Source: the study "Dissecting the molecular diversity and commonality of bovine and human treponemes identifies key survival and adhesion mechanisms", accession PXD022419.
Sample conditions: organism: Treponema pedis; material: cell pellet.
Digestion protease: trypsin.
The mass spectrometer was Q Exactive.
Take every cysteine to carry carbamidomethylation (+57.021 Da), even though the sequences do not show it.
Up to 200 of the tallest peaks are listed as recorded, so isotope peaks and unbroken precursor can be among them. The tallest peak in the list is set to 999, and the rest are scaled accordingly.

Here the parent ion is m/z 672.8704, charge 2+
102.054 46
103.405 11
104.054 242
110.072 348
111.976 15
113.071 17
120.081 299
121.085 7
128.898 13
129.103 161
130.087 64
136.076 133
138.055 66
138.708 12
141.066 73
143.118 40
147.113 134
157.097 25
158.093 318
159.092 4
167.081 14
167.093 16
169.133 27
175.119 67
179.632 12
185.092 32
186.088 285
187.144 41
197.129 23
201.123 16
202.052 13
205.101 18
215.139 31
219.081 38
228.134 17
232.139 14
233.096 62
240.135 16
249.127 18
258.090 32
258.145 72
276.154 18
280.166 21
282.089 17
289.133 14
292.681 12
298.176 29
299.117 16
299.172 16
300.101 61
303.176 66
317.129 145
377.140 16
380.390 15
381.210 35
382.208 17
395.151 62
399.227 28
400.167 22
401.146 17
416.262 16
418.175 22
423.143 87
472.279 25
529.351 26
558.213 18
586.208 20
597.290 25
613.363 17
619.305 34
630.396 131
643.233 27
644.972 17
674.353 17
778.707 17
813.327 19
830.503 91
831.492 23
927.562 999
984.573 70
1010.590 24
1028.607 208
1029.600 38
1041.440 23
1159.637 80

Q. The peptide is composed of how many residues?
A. 13 residues in total.

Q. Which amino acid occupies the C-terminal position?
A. Arginine, written R.

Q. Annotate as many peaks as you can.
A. 175.119 -> y1 | 232.139 -> y2 | 303.176 -> y3 | 416.262 -> y4 | 529.351 -> y5 | 630.396 -> y6 | 830.503 -> y8 | 927.562 -> y9 | 1028.607 -> y10 | 1159.637 -> y11 | 186.088 -> b2 | 317.129 -> b3 | 418.175 -> b4 | 399.227 -> y4-NH3 | 613.363 -> y6-NH3 | 1010.590 -> y10-H2O | 299.117 -> b3-H2O | 300.101 -> b3-NH3 | 400.167 -> b4-H2O | 401.146 -> b4-NH3 | 158.093 -> a2 | 289.133 -> a3 | 157.097 -> internal PS-CO | 167.081 -> internal PS-H2O | 185.092 -> internal PS | 187.144 -> internal LT-CO | 197.129 -> internal LT-H2O | 201.123 -> internal SL | 205.101 -> internal MT-CO | 215.139 -> internal LT | 233.096 -> internal MT | 280.166 -> internal PSL-H2O | 298.176 -> internal PSL | 104.054 -> immonium M

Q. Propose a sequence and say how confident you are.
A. NAMTPSLTLLAGR (confidence 99%)

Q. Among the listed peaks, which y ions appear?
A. y1, y2, y3, y4, y5, y6, y8, y9, y10 and y11.

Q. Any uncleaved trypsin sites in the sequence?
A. None were missed.

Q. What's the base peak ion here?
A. m/z 927.562 is due to y9, that is, the last 9 residues (PSLTLLAGR), charge 1+.